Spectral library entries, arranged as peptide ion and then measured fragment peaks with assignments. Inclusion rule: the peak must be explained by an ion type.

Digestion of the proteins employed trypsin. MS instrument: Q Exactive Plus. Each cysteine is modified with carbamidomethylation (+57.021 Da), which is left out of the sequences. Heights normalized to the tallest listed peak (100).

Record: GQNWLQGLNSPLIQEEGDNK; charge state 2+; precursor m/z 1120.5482
[159.091,4] = imm W
[169.060,4] = b2-NH3
[186.088,29] = b2
[242.149,3] = internal LQ
[261.155,30] = y2
[273.133,23] = internal NW-CO
[300.129,33] = b3
[301.129,27] = internal NW
[414.212,19] = internal NWL
[433.203,29] = y4
[458.214,33] = a4
[469.183,5] = b4-NH3
[486.207,31] = b4
[544.234,3] = y5-H2O
[562.242,24] = y5
[571.294,17] = a5
[582.264,30] = b5-NH3
[599.293,34] = b5
[673.276,5] = y6-H2O
[691.288,39] = y6
[767.347,15] = b7-NH3
[801.333,12] = y7-H2O
[802.323,33] = y7-NH3
[819.344,54] = y7
[880.423,20] = b8-NH3
[897.455,10] = b8
[932.431,33] = y8
[1098.530,17] = b10
[1125.543,6] = y10-NH3
[1142.565,78] = y10
[1229.596,53] = y11
[1326.617,4] = y12-NH3
[1343.642,65] = y12
[1456.714,17] = y13
[1495.726,6] = y14-H2O
[1496.723,14] = y14-NH3
[1513.742,100] = y14
[1624.776,44] = y15-NH3
[1641.815,43] = y15
[1754.882,34] = y16
ID confidence: near certain